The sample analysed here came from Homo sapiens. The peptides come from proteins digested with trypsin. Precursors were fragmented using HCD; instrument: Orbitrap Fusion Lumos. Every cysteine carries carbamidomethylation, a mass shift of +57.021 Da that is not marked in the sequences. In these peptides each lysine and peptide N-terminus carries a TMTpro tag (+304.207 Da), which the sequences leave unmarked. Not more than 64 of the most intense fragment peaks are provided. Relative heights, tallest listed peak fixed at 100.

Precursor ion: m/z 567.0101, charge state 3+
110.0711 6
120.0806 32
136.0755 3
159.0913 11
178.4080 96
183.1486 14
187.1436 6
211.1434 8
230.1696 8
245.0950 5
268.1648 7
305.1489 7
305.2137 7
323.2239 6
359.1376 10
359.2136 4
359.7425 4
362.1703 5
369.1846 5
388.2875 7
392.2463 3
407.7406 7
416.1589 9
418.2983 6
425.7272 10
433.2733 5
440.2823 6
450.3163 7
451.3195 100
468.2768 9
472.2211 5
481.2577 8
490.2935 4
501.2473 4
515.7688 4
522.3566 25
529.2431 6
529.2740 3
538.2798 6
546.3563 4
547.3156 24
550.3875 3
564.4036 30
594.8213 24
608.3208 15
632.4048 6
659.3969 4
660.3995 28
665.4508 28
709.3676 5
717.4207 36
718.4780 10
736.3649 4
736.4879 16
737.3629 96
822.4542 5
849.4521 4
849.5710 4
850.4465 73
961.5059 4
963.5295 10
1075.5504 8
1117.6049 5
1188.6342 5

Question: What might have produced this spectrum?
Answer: SSEQ(deam)ILATLK
Match probability: 99%
Competing matches: none

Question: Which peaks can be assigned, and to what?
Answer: intact tag at 305.21, y4-H2O 2+ at 359.74, b1 at 392.25, y1 at 451.32, y7 2+ at 546.36, y2 at 564.40, b3 at 608.32, y3 at 665.45, a4 at 709.37, y4-H2O at 718.48, y4 at 736.49, b4 at 737.36, a5 at 822.45, y5 at 849.57, b5 at 850.45, b6 at 963.53, b8-H2O at 1117.60